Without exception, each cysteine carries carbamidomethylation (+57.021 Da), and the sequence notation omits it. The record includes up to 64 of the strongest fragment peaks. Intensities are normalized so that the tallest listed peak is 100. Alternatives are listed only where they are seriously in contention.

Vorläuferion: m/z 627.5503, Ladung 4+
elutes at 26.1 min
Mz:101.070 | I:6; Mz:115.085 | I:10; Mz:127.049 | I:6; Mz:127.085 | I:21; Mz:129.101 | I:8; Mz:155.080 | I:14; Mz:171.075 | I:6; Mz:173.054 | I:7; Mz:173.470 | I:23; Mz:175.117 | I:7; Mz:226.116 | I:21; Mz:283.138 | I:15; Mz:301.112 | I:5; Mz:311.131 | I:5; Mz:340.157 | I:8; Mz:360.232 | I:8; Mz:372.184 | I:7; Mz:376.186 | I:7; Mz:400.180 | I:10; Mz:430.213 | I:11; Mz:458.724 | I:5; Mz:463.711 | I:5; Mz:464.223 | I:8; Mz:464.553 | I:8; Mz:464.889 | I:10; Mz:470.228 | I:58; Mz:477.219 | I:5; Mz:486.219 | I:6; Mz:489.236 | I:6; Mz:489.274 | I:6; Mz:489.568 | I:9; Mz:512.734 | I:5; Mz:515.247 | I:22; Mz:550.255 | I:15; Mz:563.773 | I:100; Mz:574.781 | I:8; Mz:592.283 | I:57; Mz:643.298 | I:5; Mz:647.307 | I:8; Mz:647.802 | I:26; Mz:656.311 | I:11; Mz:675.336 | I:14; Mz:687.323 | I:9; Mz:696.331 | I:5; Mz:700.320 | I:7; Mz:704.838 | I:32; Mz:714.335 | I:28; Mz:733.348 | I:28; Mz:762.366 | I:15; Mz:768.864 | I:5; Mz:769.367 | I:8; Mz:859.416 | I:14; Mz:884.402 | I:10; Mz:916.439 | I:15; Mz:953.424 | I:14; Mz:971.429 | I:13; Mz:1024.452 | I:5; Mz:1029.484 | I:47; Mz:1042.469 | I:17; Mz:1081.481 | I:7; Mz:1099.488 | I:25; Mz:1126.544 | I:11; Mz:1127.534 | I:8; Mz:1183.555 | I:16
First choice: GDAGVKGEP[+15.9949]GSAGPQGPP[+15.9949]GPSGEEGKR, probability 0.75
Labelled peaks: 175.117 y1, 360.232 y3, 489.274 y4, 675.336 y6, 762.366 y7, 859.416 y8, 430.213 y8^2, 916.439 y9, 458.724 y9^2, 1029.484 y10, 515.247 y10^2, 1126.544 y11, 563.773 y11^2, 376.186 y11^3, 1183.555 y12, 592.283 y12^2, 656.311 y13^2, 704.838 y14^2, 470.228 y14^3, 733.348 y15^2, 489.236 y15^3, 768.864 y16^2, 173.054 b2, 301.112 b4, 400.180 b5, 714.335 b8, 884.402 b10, 971.429 b11, 486.219 b11^2, 1042.469 b12, 1099.488 b13, 647.307 y13-H2O^2, 647.802 y13-NH3^2, 696.331 b8-H2O, 953.424 b11-H2O, 477.219 b11-H2O^2, 1024.452 b12-H2O, 512.734 b12-H2O^2, 1081.481 b13-H2O, 372.184 a5, 127.085 internal GP-CO, 155.080 internal GP, 171.075 internal P[+15.9949]G, 226.116 internal PQ, 283.138 internal GPQ, 340.157 internal GPQG, 550.255 internal PQGPP[+15.9949]G, 101.070 imm Q, 489.568 y15^3+i, 769.367 y16^2+i

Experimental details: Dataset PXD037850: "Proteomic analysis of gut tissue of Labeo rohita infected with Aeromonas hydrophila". Source organism: Labeo rohita. Sample conditions: material: intestine tissue; treatment: vehicle (PBS injection); time: 48 hours post infection. The sample was digested using trypsin. Which instrument and fragmentation? Orbitrap Fusion and HCD.